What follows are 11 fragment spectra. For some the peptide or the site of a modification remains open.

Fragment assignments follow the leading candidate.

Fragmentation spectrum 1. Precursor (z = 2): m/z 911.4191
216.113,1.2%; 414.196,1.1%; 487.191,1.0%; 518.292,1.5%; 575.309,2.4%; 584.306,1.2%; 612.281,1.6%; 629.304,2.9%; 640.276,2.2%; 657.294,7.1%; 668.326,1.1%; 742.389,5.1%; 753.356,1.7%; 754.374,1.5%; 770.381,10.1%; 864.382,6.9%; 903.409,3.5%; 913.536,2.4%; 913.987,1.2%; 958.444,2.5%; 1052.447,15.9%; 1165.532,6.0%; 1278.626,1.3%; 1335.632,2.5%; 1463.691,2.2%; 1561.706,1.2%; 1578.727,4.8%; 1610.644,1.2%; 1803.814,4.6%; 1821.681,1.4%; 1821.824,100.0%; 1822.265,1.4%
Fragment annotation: 518.292 (y3 +EK[+86.0368]R), 575.309 (y4 +G), 864.382 (y6 +C[+57.0215]E), 1052.447 (y8 +GM), 1165.532 (y9 +L), 1278.626 (y10 +L), 1335.632 (y11 +G), 668.326 (y11++), 1463.691 (y12 +Q), 1578.727 (y13 +D), 487.191 (b4), 657.294 (b6 +GL), 770.381 (b7 +L), 958.444 (b9 +GM), 1561.706 (y13-NH3), 640.276 (b6-NH3), 753.356 (b7-NH3), 216.113 (a2), 629.304 (a6), 742.389 (a7), 1821.824 (parent), 414.196 (internal DQGL)
Interpretation: GWDQGLLGMC[+57.0215]EGEK[+86.0368]R
How sure: 0.90
Runners-up: none
Precursor mass error: +2.8 ppm | Neutral mass: 1820.824 Da

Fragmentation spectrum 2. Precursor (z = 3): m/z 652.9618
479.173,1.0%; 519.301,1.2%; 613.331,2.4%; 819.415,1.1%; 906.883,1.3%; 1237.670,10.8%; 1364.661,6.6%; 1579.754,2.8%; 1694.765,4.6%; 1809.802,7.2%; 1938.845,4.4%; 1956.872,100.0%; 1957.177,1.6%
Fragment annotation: 1364.661 (y10), 1579.754 (y12 +TN), 1694.765 (y13 +D), 1809.802 (y14 +D), 479.173 (b4), 1956.872 (parent)
Interpretation: FDDTNPEKEK[+86.0368]EDFEK
How sure: 0.20
Runners-up: FDDTNPEK[+86.0368]EKEDFEK (0.20); other (0.60)
Neutral mass: 1955.864 Da

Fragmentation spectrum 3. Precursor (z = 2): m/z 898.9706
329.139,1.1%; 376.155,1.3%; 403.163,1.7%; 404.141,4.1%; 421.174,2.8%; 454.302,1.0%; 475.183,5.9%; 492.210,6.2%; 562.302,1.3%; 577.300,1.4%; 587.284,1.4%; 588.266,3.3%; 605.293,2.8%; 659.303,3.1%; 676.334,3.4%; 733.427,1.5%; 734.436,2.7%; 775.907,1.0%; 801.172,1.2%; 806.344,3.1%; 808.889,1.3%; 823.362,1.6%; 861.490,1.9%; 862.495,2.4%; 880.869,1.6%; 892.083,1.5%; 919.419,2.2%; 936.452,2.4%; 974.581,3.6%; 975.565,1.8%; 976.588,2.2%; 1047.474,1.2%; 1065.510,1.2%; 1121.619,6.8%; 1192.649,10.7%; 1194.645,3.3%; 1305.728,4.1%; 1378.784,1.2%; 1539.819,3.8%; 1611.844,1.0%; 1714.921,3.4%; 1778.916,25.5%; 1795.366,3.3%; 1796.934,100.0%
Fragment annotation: 733.427 (y5), 861.490 (y6 +Q), 974.581 (y7 +I), 1121.619 (y8 +M[+15.9949]), 1192.649 (y9 +A), 1305.728 (y10 +L), 1539.819 (y12 +YA), 421.174 (b3 +QEY), 492.210 (b4 +A), 605.293 (b5 +L), 676.334 (b6 +A), 823.362 (b7 +M[+15.9949]), 936.452 (b8 +I), 403.163 (b3-H2O), 404.141 (b3-NH3), 475.183 (b4-NH3), 587.284 (b5-H2O), 588.266 (b5-NH3), 659.303 (b6-NH3), 806.344 (b7-NH3), 919.419 (b8-NH3), 1047.474 (b9-NH3), 577.300 (a5), 1796.934 (parent)
Interpretation: QEYALAM[+15.9949]IQC[+57.0215]K[+86.0368]VLK
How sure: 0.90
Runners-up: none
Precursor mass error: +3.0 ppm | Neutral mass: 1795.927 Da

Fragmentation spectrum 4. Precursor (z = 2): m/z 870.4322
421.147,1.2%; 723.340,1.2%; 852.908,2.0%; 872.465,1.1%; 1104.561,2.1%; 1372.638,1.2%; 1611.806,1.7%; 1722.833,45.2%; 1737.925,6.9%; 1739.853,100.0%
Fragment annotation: 1104.561 (y11), 1611.806 (y16), 723.340 (b7), 421.147 (b4-NH3), 1739.853 (parent)
Interpretation: QHGDVVSAIK[+72.0211]GGGDEAK
How sure: 0.30
Runners-up: QHGDVVSAIKGGGDEAK[+72.0211] (0.05); other (0.65)
Neutral mass: 1738.850 Da

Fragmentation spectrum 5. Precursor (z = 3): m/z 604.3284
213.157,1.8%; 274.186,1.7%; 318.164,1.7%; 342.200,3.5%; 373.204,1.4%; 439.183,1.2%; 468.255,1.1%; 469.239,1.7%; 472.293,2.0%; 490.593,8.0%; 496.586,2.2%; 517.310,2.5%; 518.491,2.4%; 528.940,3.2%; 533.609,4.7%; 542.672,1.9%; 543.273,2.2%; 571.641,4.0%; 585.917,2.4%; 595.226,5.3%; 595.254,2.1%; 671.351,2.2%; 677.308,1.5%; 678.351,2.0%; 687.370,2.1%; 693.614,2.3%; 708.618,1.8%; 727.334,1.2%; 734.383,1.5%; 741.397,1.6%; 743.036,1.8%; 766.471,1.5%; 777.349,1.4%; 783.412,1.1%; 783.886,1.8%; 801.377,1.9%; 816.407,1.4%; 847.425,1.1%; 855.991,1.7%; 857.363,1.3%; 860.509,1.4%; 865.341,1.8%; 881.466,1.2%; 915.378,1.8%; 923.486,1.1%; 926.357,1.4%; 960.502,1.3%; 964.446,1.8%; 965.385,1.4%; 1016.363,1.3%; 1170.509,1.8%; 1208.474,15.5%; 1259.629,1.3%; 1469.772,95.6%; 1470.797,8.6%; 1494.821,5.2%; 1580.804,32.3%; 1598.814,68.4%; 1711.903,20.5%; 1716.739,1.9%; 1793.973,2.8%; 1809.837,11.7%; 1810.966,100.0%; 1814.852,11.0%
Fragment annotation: 274.186 (y2 +VR), 783.412 (y6), 1259.629 (y9 +K[+86.0368]DF), 1469.772 (y11 +PL), 490.593 (y11+++), 1598.814 (y12 +E), 533.609 (y12+++), 1711.903 (y13 +I), 213.157 (b2 +VI), 342.200 (b3 +E), 766.471 (b6 +PLK[+86.0368]), 678.351 (y10-NH3++), 1580.804 (y12-H2O), 1810.966 (parent), 687.370 (internal PLK[+86.0368]DF)
Interpretation: VIEPLK[+86.0368]DFHKDEVR
How sure: 0.85
Runners-up: other (0.15)
Precursor mass error: +0.5 ppm | Neutral mass: 1809.963 Da

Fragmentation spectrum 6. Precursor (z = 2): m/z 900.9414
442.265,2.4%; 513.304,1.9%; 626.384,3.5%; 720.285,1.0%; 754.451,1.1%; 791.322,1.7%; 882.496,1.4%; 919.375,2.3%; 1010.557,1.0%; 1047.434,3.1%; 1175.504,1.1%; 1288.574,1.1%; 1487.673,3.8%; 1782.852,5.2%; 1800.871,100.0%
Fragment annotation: 720.285 (y6), 791.322 (y7 +A), 919.375 (y8 +Q), 1047.434 (y9 +Q), 1175.504 (y10 +Q), 1288.574 (y11 +L), 1487.673 (y13 +QA), 442.265 (b3 +K[+72.0211]IQ), 513.304 (b4 +A), 626.384 (b5 +L), 754.451 (b6 +Q), 882.496 (b7 +Q), 1010.557 (b8 +Q), 1800.871 (parent)
Interpretation: K[+72.0211]IQALQQQADDAEDR
How sure: 0.90
Runners-up: none
Precursor mass error: +1.8 ppm | Neutral mass: 1799.868 Da

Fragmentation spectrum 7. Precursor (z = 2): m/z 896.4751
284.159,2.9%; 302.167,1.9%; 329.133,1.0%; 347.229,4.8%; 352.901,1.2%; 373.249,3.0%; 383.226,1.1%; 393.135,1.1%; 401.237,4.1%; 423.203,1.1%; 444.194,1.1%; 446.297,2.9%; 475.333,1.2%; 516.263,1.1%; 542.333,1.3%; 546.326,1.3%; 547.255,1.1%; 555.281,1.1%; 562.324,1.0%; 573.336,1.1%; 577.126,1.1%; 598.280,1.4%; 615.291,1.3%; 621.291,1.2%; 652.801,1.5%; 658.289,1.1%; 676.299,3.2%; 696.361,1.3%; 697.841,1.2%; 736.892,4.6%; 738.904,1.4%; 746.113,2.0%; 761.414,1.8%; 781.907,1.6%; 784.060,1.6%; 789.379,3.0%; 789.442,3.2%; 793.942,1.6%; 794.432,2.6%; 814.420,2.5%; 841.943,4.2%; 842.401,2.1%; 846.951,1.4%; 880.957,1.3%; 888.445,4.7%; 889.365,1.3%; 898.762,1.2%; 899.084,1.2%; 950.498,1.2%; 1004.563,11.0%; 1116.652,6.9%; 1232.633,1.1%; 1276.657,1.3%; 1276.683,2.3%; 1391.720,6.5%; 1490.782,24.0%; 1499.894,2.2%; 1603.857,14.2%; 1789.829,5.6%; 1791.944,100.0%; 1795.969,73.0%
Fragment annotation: 347.229 (y3 +SIK), 446.297 (y4 +V), 789.442 (y7 +DLD), 1116.652 (y9 +LK[+86.0368]), 1276.683 (y10 +C[+57.0215]), 1391.720 (y11 +D), 696.361 (y11++), 1490.782 (y12 +V), 1603.857 (y13 +I), 302.167 (b3 +STI), 401.237 (b4 +V), 516.263 (b5 +D), 676.299 (b6 +C[+57.0215]), 789.379 (b7 +L), 736.892 (y12-H2O++), 284.159 (b3-H2O), 383.226 (b4-H2O), 658.289 (b6-H2O), 814.420 (b14-H2O++), 1791.944 (parent)
Interpretation: STIVDC[+57.0215]LK[+86.0368]DLDVSIK
How sure: 0.90
Runners-up: none
Precursor mass error: +1.2 ppm | Neutral mass: 1790.936 Da

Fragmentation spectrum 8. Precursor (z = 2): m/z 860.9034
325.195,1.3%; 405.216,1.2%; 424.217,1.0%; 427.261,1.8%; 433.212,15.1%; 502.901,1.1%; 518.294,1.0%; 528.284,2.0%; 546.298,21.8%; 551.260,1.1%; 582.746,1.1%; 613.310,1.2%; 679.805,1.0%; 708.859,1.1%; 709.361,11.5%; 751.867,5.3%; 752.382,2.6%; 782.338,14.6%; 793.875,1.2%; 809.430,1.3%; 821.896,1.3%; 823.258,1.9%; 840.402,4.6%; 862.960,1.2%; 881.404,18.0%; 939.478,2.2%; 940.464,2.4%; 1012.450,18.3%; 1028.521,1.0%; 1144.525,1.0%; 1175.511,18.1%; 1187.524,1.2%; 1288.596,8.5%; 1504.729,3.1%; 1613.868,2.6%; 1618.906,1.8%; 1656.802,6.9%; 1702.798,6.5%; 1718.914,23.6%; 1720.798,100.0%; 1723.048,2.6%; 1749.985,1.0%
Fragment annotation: 782.338 (y8), 881.404 (y9 +V), 1012.450 (y10 +M), 1175.511 (y11 +Y), 1288.596 (y12 +L), 751.867 (y13++ +K[+86.0368]), 433.212 (b3 +M[+15.9949]AK[+86.0368]), 546.298 (b4 +L), 709.361 (b5 +Y), 840.402 (b6 +M), 939.478 (b7 +V), 528.284 (b4-H2O), 405.216 (a3), 1720.798 (parent)
Interpretation: M[+15.9949]AK[+86.0368]LYMVSDASGSMK
How sure: 0.40
Runners-up: other (0.60)
Neutral mass: 1719.792 Da

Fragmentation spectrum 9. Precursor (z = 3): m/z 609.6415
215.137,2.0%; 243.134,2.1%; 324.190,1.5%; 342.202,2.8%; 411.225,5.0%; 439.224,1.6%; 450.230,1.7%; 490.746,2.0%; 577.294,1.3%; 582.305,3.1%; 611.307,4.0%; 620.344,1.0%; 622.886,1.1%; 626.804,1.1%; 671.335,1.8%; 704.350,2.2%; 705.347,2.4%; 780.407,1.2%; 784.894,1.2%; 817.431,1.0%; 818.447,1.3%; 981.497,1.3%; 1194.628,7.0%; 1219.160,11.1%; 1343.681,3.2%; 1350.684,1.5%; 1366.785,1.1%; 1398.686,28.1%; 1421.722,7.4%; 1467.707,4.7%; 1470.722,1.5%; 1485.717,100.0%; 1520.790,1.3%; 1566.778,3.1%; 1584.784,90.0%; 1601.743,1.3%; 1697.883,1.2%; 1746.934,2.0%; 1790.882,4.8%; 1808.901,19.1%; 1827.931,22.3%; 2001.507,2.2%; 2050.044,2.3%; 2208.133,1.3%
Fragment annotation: 704.350 (y5), 817.431 (y6 +I), 490.746 (y7++ +Y), 1194.628 (y8 +K[+86.0368]), 671.335 (y9++ +M[+15.9949]), 1398.686 (y10 +G), 1485.717 (y11 +S), 1584.784 (y12 +V), 1697.883 (y13 +I), 243.134 (b2 +EI), 342.202 (b3 +V), 1421.722 (y11-CH4SO), 1467.707 (y11-H2O), 1520.790 (y12-CH4SO), 1566.778 (y12-H2O), 324.190 (b3-H2O), 411.225 (b4-H2O), 215.137 (a2)
Interpretation: EIVSGM[+15.9949]K[+86.0368]YIQHTYR
How sure: 0.90
Runners-up: none
Precursor mass error: -0.3 ppm | Neutral mass: 1825.903 Da

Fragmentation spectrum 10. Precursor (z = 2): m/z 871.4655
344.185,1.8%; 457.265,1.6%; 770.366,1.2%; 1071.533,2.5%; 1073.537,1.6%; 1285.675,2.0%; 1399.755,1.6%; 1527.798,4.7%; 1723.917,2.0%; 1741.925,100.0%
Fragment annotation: 770.366 (y6), 1071.533 (y9 +SIT), 1285.675 (y10 +K[+86.0368]), 1527.798 (y12 +EI), 344.185 (b3 +TIE), 457.265 (b4 +I), 1741.925 (parent)
Interpretation: TIEIK[+86.0368]SITHDIEEK
How sure: 0.40
Runners-up: other (0.60)
Neutral mass: 1740.916 Da

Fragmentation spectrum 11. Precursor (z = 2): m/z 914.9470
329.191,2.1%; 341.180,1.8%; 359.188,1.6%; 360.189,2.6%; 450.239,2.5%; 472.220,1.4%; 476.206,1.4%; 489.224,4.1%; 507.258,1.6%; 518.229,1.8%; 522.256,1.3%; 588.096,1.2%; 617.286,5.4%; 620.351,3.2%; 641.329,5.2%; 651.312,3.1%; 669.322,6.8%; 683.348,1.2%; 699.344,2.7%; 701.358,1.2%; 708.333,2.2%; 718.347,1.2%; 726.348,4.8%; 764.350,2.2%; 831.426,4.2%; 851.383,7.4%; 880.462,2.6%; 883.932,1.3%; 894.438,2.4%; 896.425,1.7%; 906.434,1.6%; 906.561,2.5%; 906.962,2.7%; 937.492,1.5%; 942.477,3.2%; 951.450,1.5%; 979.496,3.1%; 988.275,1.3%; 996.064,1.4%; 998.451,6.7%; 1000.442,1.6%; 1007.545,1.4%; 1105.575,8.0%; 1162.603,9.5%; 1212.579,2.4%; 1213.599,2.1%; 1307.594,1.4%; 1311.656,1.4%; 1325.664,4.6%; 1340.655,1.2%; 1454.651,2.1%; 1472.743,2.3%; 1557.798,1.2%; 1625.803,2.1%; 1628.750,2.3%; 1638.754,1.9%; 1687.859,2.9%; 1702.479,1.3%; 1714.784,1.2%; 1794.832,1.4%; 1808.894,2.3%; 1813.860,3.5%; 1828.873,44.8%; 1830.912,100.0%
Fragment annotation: 329.191 (y3 +PGR), 489.224 (y4 +C[+57.0215]), 764.350 (y6 +FQ), 851.383 (y7 +S), 998.451 (y8 +F), 1311.656 (y10 +VK[+86.0368]), 1628.750 (y13 +MAD), 518.229 (b5), 617.286 (b6 +V), 831.426 (b7 +K[+86.0368]), 1212.579 (b10 +FSF), 1340.655 (b11 +Q), 906.434 (parent-NH3++), 1828.873 (parent)
Interpretation: ISMADVK[+86.0368]FSFQC[+57.0215]PGR
How sure: 0.40
Runners-up: other (0.60)
Neutral mass: 1827.879 Da

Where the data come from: The sample is from Mus musculus. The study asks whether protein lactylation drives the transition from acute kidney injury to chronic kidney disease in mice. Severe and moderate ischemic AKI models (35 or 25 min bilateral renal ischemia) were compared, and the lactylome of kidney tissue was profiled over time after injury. Peptides were generated by digestion with trypsin. Data acquired on timsTOF Pro. The software merged each recognised isotope cluster into one peak at charge 1.